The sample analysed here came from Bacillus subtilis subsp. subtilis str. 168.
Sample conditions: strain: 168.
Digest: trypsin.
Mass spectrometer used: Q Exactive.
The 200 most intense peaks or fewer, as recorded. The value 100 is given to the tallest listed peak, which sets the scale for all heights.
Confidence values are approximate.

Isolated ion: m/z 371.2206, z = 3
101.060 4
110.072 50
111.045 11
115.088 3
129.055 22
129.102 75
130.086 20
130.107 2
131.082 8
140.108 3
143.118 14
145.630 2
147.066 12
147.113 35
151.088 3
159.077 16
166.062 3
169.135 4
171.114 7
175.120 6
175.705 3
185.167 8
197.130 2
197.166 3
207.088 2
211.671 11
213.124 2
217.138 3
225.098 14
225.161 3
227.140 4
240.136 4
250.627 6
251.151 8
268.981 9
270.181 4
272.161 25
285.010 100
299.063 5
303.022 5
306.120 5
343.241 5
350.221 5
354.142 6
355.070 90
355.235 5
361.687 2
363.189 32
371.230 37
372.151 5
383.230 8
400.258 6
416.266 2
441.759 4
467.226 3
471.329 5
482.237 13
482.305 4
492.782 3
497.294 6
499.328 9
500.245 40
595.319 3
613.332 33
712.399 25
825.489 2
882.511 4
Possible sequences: {"KTGLVIHSEK": "99%"}
Mods: none | Elemental formula: C49H86N14O15 | Species: Bacillus subtilis | Precursor neutral mass: 1110.640 Da
What each peak is: imm. H (110.072) | y1-H2O (129.102) | y1-NH3 (130.086) | y1-H2O M+1 (130.107) | y1 (147.113) | b2-NH3 (213.124) | y4++ (250.627) | internal-GLV (270.181) | internal-TGL (272.161) | internal-VIH (350.221) | internal-HSE (354.142) | y3 (363.189) | internal-TGLV (371.230) | b4-NH3 (383.230) | b4 (400.258) | y8++ (441.759) | internal-IHSE (467.226) | a5 (471.329) | y4-H2O (482.237) | b5-NH3 (482.305) | b5 (499.328) | y4 (500.245) | y5-H2O (595.319) | y5 (613.332) | y6 (712.399) | y7 (825.489) | y8 (882.511)